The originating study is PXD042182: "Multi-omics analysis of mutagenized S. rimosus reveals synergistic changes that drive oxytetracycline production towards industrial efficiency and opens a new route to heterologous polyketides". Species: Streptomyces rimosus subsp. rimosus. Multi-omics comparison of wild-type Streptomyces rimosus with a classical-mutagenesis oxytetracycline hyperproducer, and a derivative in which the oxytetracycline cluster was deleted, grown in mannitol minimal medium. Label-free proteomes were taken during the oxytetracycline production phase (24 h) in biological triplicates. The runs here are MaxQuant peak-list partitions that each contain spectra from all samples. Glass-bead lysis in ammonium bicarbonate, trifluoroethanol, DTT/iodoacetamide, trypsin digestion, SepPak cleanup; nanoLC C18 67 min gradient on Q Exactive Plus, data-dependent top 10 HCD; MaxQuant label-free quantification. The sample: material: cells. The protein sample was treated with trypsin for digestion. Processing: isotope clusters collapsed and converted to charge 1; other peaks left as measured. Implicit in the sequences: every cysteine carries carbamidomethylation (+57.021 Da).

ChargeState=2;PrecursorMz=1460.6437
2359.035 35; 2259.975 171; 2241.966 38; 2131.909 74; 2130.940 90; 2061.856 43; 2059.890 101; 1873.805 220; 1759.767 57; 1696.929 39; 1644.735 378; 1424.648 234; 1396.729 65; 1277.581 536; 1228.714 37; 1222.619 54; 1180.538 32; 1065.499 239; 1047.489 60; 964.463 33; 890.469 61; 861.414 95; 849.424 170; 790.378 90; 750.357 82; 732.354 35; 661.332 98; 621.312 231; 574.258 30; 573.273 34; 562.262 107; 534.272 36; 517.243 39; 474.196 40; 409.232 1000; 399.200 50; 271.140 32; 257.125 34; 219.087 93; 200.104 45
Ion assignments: 409.232 y3 +PHR, 621.312 y5 +PD, 750.357 y6 +E, 849.424 y7 +V, 964.463 y8 +D, 1065.499 y9 +T, 1180.538 y10 +D, 1277.581 y11 +P, 1424.648 y12 +F, 1644.735 y14 +GY, 1759.767 y15 +D, 1873.805 y16 +N, 2059.890 y17 +W, 2130.940 y18 +A, 2259.975 y19 +E, 2359.035 y20 +V, 200.104 b3 +AAG, 271.140 b4 +A, 399.200 b5 +Q, 562.262 b6 +Y, 661.332 b7 +V, 790.378 b8 +E, 861.414 b9 +A, 1047.489 b10 +W, 732.354 y6-H2O, 2241.966 y19-H2O, 534.272 a6, 257.125 internal GAQ
Sequence: AAGAQYVEAWNDGYFPDTDVEPDPHR
P(correct): 0.99
Modified residues: none | Molecular formula: C130H178N34O44 | Error: -0.3 ppm | Protein: Beta-hexosaminidase (exo I1, A0ABY3YZZ6) | Taxon: Streptomyces rimosus | Precursor neutral mass: 2919.273 Da